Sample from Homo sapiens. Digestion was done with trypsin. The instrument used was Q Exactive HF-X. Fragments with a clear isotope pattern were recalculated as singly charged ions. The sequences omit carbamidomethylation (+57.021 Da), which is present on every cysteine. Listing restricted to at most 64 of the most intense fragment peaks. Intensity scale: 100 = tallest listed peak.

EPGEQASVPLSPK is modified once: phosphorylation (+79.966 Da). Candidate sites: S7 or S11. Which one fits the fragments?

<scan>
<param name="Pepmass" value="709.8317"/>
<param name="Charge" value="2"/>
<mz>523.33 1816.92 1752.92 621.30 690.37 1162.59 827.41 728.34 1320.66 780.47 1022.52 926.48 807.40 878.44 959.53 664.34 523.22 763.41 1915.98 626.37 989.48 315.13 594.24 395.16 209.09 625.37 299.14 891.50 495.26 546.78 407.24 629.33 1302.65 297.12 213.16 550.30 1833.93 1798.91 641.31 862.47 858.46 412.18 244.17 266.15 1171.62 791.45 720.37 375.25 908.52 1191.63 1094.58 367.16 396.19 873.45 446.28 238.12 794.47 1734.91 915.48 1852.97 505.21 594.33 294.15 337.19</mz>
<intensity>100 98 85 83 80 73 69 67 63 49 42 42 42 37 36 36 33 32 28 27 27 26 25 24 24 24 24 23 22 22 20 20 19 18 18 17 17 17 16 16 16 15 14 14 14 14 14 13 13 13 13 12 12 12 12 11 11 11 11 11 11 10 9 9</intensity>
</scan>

ion(s): y5 at 621.30 and y6 at 720.37 | fits: S11 | does not fit: S7. Modification site S11, peptide EPGEQASVPLS(ph)PK.

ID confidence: 99%
Peak labels:
209.09 → b2-18
244.17 → y2
297.12 → int GEQ-18
315.13 → int GEQ
395.16 → b4-18
412.18 → int PGEQ
523.22 → b5-18
523.33 → y5-98
621.30 → y5
720.37 → y6
780.47 → y8-98
807.40 → y7
878.44 → y8
908.52 → y9-98
989.48 → y9-17
1094.58 → y11-98
1191.63 → y12-98